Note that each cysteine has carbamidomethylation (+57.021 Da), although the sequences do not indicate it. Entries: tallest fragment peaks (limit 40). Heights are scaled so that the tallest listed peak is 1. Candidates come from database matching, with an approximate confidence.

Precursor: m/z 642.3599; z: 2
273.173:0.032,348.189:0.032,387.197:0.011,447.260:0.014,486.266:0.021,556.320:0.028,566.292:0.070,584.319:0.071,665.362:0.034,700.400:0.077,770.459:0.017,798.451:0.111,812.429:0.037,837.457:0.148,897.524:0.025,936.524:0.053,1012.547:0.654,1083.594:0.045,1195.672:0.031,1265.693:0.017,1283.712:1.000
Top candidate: SLFVHK[hydroxyisobutyryl]VDPR
Probability correct: 90%
Mass error: +1.5 ppm; Share of listed intensity explained: 94%; Bonds covered: 7 of 9; Protein match: Protein NipSnap homolog 1 (Nipsnap1, O55125); Position in protein: 46-55; Species: Mus musculus; Neutral mass: 1282.705 Da
Peaks accounted for:
348.189	b3
387.197	y3
447.260	b4
486.266	y4
556.320	a5
566.292	HK[hydroxyisobutyryl]VD internal
584.319	b5
700.400	y5
770.459	a6
798.451	b6
837.457	y6
897.524	b7
936.524	y7
1012.547	b8
1083.594	y8
1283.712	p

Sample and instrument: Species: Mus musculus. The sample: material: kidney. enzyme=trypsin. For these measurements the instrument was timsTOF Pro. Note that fragments of known charge are reported as if singly charged.